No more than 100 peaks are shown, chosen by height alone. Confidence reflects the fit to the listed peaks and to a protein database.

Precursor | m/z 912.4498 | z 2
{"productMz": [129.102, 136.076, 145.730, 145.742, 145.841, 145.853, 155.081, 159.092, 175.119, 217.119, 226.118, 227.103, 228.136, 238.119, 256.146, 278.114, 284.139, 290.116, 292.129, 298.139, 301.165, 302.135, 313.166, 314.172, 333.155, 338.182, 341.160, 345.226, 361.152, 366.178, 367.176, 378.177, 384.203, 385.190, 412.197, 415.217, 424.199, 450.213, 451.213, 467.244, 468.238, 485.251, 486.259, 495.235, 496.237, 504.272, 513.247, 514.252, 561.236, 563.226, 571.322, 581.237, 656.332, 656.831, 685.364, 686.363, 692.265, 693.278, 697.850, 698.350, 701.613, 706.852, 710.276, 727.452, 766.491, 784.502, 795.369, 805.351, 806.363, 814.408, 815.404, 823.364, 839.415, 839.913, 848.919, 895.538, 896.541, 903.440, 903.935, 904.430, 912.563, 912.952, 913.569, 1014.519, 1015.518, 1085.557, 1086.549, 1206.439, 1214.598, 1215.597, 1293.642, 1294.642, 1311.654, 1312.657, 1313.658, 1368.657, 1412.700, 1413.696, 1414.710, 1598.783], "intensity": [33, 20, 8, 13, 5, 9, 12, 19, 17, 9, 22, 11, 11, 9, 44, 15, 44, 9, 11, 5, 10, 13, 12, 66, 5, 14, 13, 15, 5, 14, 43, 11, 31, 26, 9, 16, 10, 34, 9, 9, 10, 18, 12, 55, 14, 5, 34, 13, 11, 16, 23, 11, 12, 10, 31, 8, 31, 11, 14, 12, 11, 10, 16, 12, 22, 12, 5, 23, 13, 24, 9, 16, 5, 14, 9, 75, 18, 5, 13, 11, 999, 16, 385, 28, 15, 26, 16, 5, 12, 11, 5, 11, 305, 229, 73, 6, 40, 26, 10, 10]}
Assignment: AGPWTPEATVENPEAVR
Confidence: 99%
Calculated monoisotopic mass: 1822.8850 Da | Share of listed intensity explained: 41% | Protein match: Hcy-binding domain-containing protein (NEMVEDRAFT_v1g236455, A7RLS1) | Protein positions: 35-51 | Protein's organism: Nematostella vectensis | Measured neutral mass: 1822.885 Da | Order taken from the database: A1-P3, T9-V10, P13-E14, A15-V16
Interpreted peaks: y12+ = 1311.654 | y12+ 13C = 1312.657 | y12+ 13C2 = 1313.658 | b5-H2O+ = 495.235 | int PW = 284.139 | int PW-CO = 256.146 | int PWT-H2O = 367.176 | y13+ = 1412.700 | b5+ = 513.247 | y6+ = 685.364 | a4+ = 384.203 | y9+ = 1014.519 | int PWT = 385.190 | y10+ = 1085.557 | y13+ 13C = 1413.696 | y7+ = 814.408 | y5+ = 571.322 | b3+ = 226.118 | imm. W = 159.092 | a5+ = 485.251 | y1+ = 175.119 | y9+ 13C = 1015.518 | y3+ = 345.226 | y15-NH3++ = 839.913 | b5-H2O+ 13C = 496.237 | y13-H2O++ = 697.850 | b5+ 13C = 514.252 | int GPW = 341.160 | int EAT = 302.135 | p-NH3++ = 903.935 | y12++ = 656.332 | a5+ 13C = 486.259 | y11+ = 1214.598 | int GP = 155.081 | y13-H2O++ 13C = 698.350 | y11+ 13C = 1215.597 | p-NH3++ 13C = 904.430 | y12-NH3+ = 1294.642 | int PE = 227.103 | y13++ = 706.852 | y12++ 13C = 656.831 | y13+ 13C2 = 1414.710 | y14+ = 1598.783 | y7+ 13C = 815.404 | b4+ = 412.197 | y6+ 13C = 686.363 | y15-H2O++ = 839.415 | int PEA = 298.139 | p-H2O++ = 903.440 | y12-H2O+ = 1293.642

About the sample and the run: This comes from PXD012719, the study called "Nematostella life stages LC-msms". The sample was prepared from Nematostella vectensis. Proteins were subjected to digestion with trypsin. Peptides were fragmented with HCD and the spectra were recorded on Q Exactive.